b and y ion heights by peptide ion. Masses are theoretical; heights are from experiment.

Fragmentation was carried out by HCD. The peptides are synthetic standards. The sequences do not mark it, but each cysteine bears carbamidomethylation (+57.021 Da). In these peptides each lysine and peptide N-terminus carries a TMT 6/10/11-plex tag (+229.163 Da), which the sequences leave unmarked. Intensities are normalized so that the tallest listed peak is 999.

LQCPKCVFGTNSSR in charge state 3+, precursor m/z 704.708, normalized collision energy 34
175.119/910 y1+
343.254/888 b1+
349.183/89 y3+
463.226/111 y4+
471.313/644 b2+
543.331/466 b5++
621.295/466 y6+
623.346/688 b6++
631.344/511 b3+
672.880/999 b7++
741.390/910 y11++
746.414/511 b8++
768.363/555 y7+
774.925/466 b9++
821.406/488 y12++
825.449/311 b10++
867.432/200 y8+
882.471/244 b11++
885.435/577 y13++
969.503/377 b13++
1027.463/133 y9+

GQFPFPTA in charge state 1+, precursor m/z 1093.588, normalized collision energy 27
287.192/30 b1+
288.155/180 y3+
415.250/270 b2+
435.224/20 y4+
532.277/120 y5+
562.319/999 b3+
659.371/90 b4+
679.345/110 y6+
806.440/749 b5+
807.404/20 y7+
903.493/20 b6+
1004.540/150 b7+

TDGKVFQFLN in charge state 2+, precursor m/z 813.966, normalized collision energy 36
133.061/50 y1+
246.145/30 y2+
331.218/80 b1+
446.245/340 b2+
480.300/160 b5++
503.266/30 b3+
553.834/320 b6++
617.863/999 b7++
691.398/619 b8++
747.940/240 b9++
860.524/90 b4+
959.593/60 b5+
1106.661/60 b6+
1124.667/20 y7+
1181.688/90 y8+
1234.720/70 b7+
1296.715/20 y9+
1381.788/30 b8+

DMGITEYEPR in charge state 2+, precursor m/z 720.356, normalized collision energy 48
175.119/609 y1+
272.172/999 y2+
345.197/509 b1+
401.214/20 y3+
476.238/170 b2+
533.259/529 b3+
564.278/70 y4+
646.343/210 b4+
693.320/10 y5+
747.391/110 b5+
794.368/20 y6+
876.433/90 b6+
1095.514/40 y9+

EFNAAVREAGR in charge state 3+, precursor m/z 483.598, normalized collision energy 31
175.119/446 y1+
232.140/85 y2+
294.664/64 y5++
303.178/638 y3+
344.198/85 y6++
359.213/255 b1+
379.717/85 y7++
415.236/149 y8++
432.220/510 y4+
472.257/170 y9++
506.281/383 b2+
509.288/298 b7++
545.791/680 y10++
573.809/425 b8++
588.321/21 y5+
609.327/213 b9++
620.324/957 b3+
637.838/744 b10++
691.361/999 b4+
762.398/765 b5+
861.467/128 b6+

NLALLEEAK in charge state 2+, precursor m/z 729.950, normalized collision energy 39
344.213/929 b1+
376.276/450 y1+
447.313/519 y2+
457.297/699 b2+
528.334/999 b3+
558.347/60 y8++
576.355/370 y3+
641.418/679 b4+
705.398/390 y4+
754.502/320 b5+
818.482/400 y5+
883.545/230 b6+
931.566/250 y6+
1002.603/250 y7+
1012.588/210 b7+
1083.625/80 b8+
1115.687/110 y8+

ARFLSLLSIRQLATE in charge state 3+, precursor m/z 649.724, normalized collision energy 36
148.060/545 y1+
229.158/272 b2++
249.108/999 y2+
402.750/272 b5++
459.292/363 b6++
515.834/363 b7++
559.350/454 b8++
615.892/182 b9++
693.943/363 b10++
717.389/182 y6+
757.972/91 b11++
814.514/272 b12++
830.473/91 y7+
850.033/545 b13++
900.557/182 b14++
917.505/454 y8+
1030.589/272 y9+
1143.673/91 y10+

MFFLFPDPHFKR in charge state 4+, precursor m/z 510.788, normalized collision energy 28
305.190/30 y5+++
361.211/10 b1+
375.884/240 y7+++
424.907/80 y8+++
457.282/859 y5++
508.279/90 b2+
514.796/40 y6++
563.322/999 y7++
636.856/180 y8++
655.348/220 b3+
693.398/30 y9++
768.432/270 b4+
915.500/30 b5+